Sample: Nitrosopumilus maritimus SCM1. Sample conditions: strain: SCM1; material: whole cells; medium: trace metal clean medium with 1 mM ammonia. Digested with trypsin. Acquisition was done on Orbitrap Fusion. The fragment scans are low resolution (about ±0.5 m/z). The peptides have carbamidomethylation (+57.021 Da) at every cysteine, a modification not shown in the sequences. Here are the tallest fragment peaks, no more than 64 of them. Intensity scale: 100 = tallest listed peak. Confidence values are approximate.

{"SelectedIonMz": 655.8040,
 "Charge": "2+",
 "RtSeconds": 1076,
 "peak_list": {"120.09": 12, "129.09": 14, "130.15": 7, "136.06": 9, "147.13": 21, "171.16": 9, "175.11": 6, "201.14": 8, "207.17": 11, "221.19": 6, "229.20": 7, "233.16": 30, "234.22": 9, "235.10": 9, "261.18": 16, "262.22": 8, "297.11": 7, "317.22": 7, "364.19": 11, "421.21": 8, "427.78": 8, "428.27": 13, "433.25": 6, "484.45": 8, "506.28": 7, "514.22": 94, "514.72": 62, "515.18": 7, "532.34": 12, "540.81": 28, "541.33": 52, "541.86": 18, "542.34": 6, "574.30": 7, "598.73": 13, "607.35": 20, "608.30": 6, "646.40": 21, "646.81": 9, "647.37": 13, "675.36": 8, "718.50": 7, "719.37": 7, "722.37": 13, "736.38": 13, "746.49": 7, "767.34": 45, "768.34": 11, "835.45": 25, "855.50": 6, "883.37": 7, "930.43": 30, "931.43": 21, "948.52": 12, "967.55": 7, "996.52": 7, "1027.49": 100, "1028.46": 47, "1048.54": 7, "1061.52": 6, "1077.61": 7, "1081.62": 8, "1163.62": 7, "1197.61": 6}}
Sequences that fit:
- IGIPYCTNCGR, secure, 99%
Modified residues: only the fixed ones; Precursor error: +2.1 ppm; Share of listed intensity explained: 41%; Bonds covered: 8 of 10; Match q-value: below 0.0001; Stretches of unproven order: N8-G10
Matched peaks: 175.11 y1, 506.28 y4, 607.35 y5, 767.34 y6, 930.43 y7, 1027.49 y8, 514.22 y8(2+), 1197.61 y10, 171.16 b2, 1061.52 b9-H2O, 646.81 precursor-H2O(2+), 136.06 immonium Y, 608.30 y5 isotope, 768.34 y6 isotope, 931.43 y7 isotope, 1028.46 y8 isotope